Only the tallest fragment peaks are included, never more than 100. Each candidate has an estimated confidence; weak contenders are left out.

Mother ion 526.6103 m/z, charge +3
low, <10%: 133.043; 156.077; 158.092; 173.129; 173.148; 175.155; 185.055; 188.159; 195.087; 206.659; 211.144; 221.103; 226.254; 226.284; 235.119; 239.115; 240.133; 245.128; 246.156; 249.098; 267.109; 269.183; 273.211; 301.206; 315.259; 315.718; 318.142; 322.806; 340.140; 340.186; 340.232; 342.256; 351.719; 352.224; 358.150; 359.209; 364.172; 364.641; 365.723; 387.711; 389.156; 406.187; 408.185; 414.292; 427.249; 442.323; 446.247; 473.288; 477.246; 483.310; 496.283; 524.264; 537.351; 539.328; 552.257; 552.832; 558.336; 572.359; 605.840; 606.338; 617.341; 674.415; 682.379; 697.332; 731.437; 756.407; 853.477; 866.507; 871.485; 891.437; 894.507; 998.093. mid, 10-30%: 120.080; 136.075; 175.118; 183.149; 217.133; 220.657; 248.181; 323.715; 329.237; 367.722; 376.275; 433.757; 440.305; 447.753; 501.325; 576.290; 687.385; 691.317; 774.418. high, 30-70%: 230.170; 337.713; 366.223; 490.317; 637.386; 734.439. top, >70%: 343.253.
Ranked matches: {"[TMT6plex]-AISADSIDGIC[Carbamidomethyl]AR": "probable, 90%"}
Mods: a TMT 6/10/11-plex tag on the N-terminus and carbamidomethylation on C11
Formula: C62[13C]4H113N18[15N]O23S
Calculated monoisotopic mass: 1576.8082 Da
Mass error: +0.6 ppm
Bonds covered: 11 of 12
Order taken from the database: G9-I10
Peak labels: [(133.04, "Imm-C(cam)"), (158.09, "y1-NH3"), (175.12, "y1"), (195.09, "y3-NH3^2"), (230.17, "tag ion"), (246.16, "y2"), (273.21, "a1"), (301.21, "b1"), (389.16, "y3-NH3"), (406.19, "y3"), (414.29, "b2"), (483.31, "b3-H2O"), (501.33, "b3"), (572.36, "b4"), (576.29, "y5"), (687.39, "b5"), (691.32, "y6"), (756.41, "b6-H2O"), (774.42, "b6"), (891.44, "y8")]

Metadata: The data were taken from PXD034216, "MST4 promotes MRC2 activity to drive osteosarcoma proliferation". Origin (species): Homo sapiens. Experimental condition: strain: SaOS-2; material: osteosarcoma cells; tmt mix: MST4 overexpression and empty vector control, three replicates each. Digestion: trypsin. Mass spectrometer: Orbitrap Fusion. Fragmentation method: HCD.